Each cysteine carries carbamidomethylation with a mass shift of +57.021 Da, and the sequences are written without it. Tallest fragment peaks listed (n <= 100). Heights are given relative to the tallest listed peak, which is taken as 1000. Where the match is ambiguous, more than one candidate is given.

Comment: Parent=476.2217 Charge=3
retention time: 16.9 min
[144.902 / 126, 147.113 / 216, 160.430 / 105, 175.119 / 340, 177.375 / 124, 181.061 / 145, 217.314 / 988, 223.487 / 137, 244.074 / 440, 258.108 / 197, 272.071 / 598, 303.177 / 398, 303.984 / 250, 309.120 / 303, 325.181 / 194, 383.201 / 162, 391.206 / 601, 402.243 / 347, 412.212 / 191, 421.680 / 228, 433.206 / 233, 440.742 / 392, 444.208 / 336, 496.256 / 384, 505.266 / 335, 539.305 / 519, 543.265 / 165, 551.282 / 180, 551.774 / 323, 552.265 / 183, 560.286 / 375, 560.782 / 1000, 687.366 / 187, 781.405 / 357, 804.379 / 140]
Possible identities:
* ECQEVNQHVQR (99%)
Formula: C56H91N21O21S | Matched intensity: 54% | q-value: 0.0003 | Measured neutral mass: 1425.643 Da
Identified fragments: y1 at 175.119; internal-QE at 258.108; b2-H2O at 272.071; y2 at 303.177; y6 2+ at 391.206; y3 at 402.243; y10 3+ at 433.206; y7 2+ at 440.742; y8-H2O 2+ at 496.256; y8 2+ at 505.266; y4 at 539.305; y9-H2O 2+ at 560.286; y9-NH3 2+ at 560.782; y6 at 781.405

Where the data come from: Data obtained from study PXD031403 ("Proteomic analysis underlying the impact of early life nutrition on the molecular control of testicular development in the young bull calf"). Sample organism: Bos taurus. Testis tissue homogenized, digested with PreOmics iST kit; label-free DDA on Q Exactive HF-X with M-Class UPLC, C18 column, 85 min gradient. Digestion: trypsin. Fragmentation was carried out by HCD.